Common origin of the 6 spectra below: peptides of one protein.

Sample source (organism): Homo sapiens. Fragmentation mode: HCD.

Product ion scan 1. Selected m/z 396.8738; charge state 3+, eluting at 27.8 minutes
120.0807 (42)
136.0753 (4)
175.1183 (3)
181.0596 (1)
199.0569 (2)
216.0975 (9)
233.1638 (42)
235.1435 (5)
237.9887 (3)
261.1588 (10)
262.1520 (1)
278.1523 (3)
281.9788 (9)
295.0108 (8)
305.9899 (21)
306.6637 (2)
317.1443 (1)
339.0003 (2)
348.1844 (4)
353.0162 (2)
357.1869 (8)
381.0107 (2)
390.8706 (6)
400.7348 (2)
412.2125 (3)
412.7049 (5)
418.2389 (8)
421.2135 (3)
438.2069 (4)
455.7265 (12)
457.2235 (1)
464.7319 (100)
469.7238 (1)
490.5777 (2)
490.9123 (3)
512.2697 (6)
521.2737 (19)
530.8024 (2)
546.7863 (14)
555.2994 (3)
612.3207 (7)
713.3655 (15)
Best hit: FLSQTGHGVSR
Conf.: 99%
Peaks accounted for:
* 464.7319 = y_9 2+
* 233.1638 = a_2
* 120.0807 = F immonium
* 521.2737 = y_10 2+
* 713.3655 = y_7
* 455.7265 = b_9-NH3 2+
* 261.1588 = b_2
* 216.0975 = int(SQ)
* 418.2389 = y_4
* 357.1869 = y_7 2+
* 612.3207 = y_6
* 390.8706 = precursor-H2O 3+
* 512.2697 = y_10-H2O 2+
* 412.7049 = y_8-NH3 2+
* 348.1844 = y_7-H2O 2+
* 412.2125 = y_8-H2O 2+
* 421.2135 = y_8 2+
* 555.2994 = y_5
* 278.1523 = y_5 2+
* 175.1183 = y_1
* 306.6637 = y_6 2+
* 317.1443 = int(SQT)
* 262.1520 = y_2

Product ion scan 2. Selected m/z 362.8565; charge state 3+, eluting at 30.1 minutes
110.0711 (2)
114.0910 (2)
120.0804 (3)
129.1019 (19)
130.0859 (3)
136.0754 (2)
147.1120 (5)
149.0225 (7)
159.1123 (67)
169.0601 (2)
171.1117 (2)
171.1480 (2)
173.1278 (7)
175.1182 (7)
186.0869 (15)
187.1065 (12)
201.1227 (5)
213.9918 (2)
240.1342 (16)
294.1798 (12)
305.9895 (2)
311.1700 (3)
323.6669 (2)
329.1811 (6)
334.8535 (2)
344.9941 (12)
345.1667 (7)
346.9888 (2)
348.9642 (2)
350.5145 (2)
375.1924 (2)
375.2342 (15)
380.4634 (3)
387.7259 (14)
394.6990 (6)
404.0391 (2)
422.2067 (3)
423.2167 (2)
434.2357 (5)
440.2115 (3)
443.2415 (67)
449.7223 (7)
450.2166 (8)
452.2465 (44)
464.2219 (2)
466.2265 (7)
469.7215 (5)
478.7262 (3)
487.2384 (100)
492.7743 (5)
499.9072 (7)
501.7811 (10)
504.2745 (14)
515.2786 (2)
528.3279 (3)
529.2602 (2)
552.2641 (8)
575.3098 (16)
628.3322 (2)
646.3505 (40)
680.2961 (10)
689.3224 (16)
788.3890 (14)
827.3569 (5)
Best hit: IGQVHEEFK
Conf.: 99%
Peaks accounted for:
* 487.2384 = y_8 2+
* 129.1019 = y_1-H2O
* 689.3224 = y_5
* 788.3890 = y_6
* 294.1798 = y_2
* 450.2166 = y_7-NH3 2+
* 552.2641 = y_4
* 449.7223 = y_7-H2O 2+
* 345.1667 = y_5 2+
* 394.6990 = y_6 2+
* 147.1120 = y_1
* 120.0804 = F immonium
* 478.7262 = y_8-NH3 2+
* 130.0859 = y_1-NH3
* 171.1117 = b_2
* 110.0711 = H immonium
* 323.6669 = b_6-H2O 2+

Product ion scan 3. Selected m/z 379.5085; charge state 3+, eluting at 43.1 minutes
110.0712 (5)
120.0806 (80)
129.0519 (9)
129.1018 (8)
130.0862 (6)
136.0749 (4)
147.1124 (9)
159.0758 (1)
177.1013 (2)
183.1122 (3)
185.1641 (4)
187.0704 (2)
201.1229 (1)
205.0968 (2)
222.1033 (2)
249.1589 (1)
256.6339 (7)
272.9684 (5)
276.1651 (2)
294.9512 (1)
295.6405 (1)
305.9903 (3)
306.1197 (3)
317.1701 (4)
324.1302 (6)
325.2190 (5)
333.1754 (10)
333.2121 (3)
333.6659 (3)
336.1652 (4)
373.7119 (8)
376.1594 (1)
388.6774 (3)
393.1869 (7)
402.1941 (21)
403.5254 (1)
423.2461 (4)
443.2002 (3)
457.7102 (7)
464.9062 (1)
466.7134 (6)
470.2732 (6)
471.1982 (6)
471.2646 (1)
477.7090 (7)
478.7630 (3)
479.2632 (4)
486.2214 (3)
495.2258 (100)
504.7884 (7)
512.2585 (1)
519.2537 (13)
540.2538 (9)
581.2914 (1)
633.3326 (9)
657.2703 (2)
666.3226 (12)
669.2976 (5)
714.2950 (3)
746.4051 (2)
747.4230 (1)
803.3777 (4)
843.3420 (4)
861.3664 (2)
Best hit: FGEHFWGEK
Conf.: 99%
Peaks accounted for:
* 495.2258 = y_8 2+
* 120.0806 = F immonium
* 402.1941 = y_6 2+
* 519.2537 = y_4
* 666.3226 = y_5
* 333.1754 = y_3
* 147.1124 = y_1
* 129.1018 = y_1-H2O
* 393.1869 = y_6-H2O 2+
* 457.7102 = y_7-H2O 2+
* 324.1302 = int(GEH)
* 471.1982 = b_4
* 130.0862 = y_1-NH3
* 466.7134 = y_7 2+
* 110.0712 = H immonium
* 803.3777 = y_6
* 443.2002 = a_4
* 486.2214 = y_8-H2O 2+
* 333.6659 = y_5 2+
* 306.1197 = int(GEH-H2O)
* 861.3664 = b_7
* 177.1013 = a_2
* 205.0968 = b_2
* 187.0704 = int(GE)
* 159.0758 = int(GE-CO)

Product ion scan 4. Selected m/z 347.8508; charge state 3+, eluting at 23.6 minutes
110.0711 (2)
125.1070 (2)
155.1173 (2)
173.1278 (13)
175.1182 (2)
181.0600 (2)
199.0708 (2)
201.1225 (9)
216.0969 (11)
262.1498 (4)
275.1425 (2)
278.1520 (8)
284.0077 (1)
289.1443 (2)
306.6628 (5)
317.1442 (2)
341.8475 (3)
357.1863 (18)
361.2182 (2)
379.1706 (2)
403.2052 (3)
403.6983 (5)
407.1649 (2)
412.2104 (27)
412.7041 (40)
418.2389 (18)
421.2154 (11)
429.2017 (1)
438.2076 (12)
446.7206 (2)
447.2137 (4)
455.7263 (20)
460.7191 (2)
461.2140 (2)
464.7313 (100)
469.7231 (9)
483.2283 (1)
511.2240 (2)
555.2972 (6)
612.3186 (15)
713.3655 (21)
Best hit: LSQTGHGVSR
Conf.: 99%
Peaks accounted for:
* 464.7313 = y_9 2+
* 412.7041 = y_8-NH3 2+
* 412.2104 = y_8-H2O 2+
* 713.3655 = y_7
* 455.7263 = y_9-H2O 2+
* 418.2389 = y_4
* 357.1863 = y_7 2+
* 612.3186 = y_6
* 173.1278 = a_2
* 216.0969 = int(SQ)
* 421.2154 = y_8 2+
* 201.1225 = b_2
* 278.1520 = y_5 2+
* 555.2972 = y_5
* 306.6628 = y_6 2+
* 262.1498 = y_2
* 341.8475 = precursor-H2O 3+
* 175.1182 = y_1
* 110.0711 = H immonium
* 361.2182 = y_3
* 317.1442 = int(SQT)

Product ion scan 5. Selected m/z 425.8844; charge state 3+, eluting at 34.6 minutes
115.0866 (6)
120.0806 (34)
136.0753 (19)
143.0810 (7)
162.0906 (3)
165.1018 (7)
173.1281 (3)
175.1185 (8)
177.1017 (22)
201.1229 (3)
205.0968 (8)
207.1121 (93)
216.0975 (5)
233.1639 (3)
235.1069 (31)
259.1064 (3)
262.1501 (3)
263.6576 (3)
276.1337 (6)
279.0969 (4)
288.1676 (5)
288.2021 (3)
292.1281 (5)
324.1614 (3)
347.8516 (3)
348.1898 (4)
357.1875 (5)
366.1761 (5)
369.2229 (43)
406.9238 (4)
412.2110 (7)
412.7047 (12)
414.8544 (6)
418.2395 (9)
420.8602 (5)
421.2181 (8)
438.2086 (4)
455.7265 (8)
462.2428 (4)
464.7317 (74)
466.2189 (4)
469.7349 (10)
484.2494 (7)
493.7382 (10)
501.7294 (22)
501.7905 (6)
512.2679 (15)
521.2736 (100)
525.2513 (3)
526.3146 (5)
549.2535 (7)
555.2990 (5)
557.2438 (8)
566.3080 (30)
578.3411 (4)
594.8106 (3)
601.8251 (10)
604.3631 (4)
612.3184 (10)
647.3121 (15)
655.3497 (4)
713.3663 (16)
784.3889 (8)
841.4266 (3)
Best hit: SFLSQTGHGVSR
Conf.: 99%
Peaks accounted for:
* 521.2736 = y_10 2+
* 207.1121 = a_2
* 464.7317 = y_9 2+
* 120.0806 = F immonium
* 235.1069 = b_2
* 713.3663 = y_7
* 512.2679 = y_10-H2O 2+
* 412.7047 = y_8-NH3 2+
* 612.3184 = y_6
* 418.2395 = y_4
* 455.7265 = y_9-H2O 2+
* 175.1185 = y_1
* 421.2181 = y_8 2+
* 412.2110 = y_8-H2O 2+
* 555.2990 = y_5
* 357.1875 = y_7 2+
* 216.0975 = int(SQ)
* 348.1898 = b_3
* 841.4266 = y_8
* 347.8516 = y_10 3+
* 594.8106 = y_11 2+
* 201.1229 = int(LS)
* 262.1501 = y_2
* 173.1281 = int(LS-CO)

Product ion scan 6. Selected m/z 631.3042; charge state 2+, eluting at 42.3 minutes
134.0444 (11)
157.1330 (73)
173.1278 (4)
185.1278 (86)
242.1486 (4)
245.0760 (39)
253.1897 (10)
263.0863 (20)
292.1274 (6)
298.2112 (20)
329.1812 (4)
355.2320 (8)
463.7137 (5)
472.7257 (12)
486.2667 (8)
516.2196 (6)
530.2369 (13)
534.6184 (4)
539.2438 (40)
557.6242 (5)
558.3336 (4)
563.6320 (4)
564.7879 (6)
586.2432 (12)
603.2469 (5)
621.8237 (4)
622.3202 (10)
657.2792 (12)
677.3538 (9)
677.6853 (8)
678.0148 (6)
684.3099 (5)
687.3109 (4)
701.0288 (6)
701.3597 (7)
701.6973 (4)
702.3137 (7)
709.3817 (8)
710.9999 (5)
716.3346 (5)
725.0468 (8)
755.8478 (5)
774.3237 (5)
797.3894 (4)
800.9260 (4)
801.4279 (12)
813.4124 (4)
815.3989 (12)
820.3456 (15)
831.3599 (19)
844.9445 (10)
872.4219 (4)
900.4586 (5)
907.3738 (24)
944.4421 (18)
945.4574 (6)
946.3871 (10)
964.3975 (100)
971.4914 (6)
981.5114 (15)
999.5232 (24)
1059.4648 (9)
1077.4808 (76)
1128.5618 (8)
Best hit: ALLGSYAHSVED
Conf.: 99%
Peaks accounted for:
* 964.3975 = y_9
* 185.1278 = b_2
* 1077.4808 = y_10
* 157.1330 = a_2
* 539.2438 = y_10 2+
* 245.0760 = y_2-H2O
* 999.5232 = b_10
* 907.3738 = y_8
* 298.2112 = b_3
* 263.0863 = y_2
* 981.5114 = b_10-H2O
* 820.3456 = y_7
* 530.2369 = y_10-H2O 2+
* 657.2792 = y_6
* 586.2432 = y_5
* 134.0444 = y_1
* 946.3871 = y_9-H2O
* 1059.4648 = y_10-H2O
* 355.2320 = b_4
* 1128.5618 = b_11
* 564.7879 = b_11 2+
* 900.4586 = b_9

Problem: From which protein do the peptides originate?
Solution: F-BAR domain only protein 1 (FCHO1, O14526).

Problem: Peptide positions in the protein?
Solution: FGEHFWGEK (4-12), ALLGSYAHSVED (213-224), IGQVHEEFK (229-237), SFLSQTGHGVSR (602-613), FLSQTGHGVSR (603-613), LSQTGHGVSR (604-613).

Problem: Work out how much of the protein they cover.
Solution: 5% of the sequence (42 out of 889 residues).